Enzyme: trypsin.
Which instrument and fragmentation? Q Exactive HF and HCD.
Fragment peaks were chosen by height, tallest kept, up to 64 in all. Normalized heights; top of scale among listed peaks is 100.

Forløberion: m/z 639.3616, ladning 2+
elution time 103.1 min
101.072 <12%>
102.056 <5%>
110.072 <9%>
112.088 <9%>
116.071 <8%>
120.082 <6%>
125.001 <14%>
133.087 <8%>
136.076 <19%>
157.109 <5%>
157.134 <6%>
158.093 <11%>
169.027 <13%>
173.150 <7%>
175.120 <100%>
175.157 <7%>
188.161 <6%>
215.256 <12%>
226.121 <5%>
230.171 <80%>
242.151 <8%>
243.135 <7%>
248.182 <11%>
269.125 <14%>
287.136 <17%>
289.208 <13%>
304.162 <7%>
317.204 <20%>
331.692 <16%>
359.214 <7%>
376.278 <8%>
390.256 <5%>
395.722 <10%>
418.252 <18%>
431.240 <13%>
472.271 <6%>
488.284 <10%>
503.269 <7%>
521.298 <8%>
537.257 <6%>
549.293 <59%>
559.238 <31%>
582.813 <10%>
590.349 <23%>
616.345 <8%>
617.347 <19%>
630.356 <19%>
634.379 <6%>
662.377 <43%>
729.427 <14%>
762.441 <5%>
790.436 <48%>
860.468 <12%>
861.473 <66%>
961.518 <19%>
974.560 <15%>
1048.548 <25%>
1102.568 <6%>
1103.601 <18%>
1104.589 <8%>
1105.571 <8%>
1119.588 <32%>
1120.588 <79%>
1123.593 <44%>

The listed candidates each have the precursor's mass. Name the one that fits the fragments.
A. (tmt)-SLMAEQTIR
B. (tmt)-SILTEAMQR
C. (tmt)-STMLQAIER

C
b and y ions matched to peaks: 4 for A, 4 for B and 15 for C.

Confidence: 99%
Fragment matches: 101.072: Imm-Q, 102.056: Imm-E, 112.088: Imm-R-17, 157.109: y1-18, 158.093: y1-17, 175.120: y1, 230.171: whole tag, 242.151: LQ internal, 243.135: IE internal, 287.136: y2-17, 289.208: a1, 304.162: y2, 317.204: b1, 390.256: a2, 418.252: b2, 488.284: y4, 521.298: a3, 549.293: b3, 616.345: y5, 630.356: parent-18^2, 634.379: a4, 662.377: b4, 729.427: y6, 762.441: a5, 790.436: b5, 860.468: y7, 861.473: b6, 961.518: y8, 974.560: b7, 1103.601: b8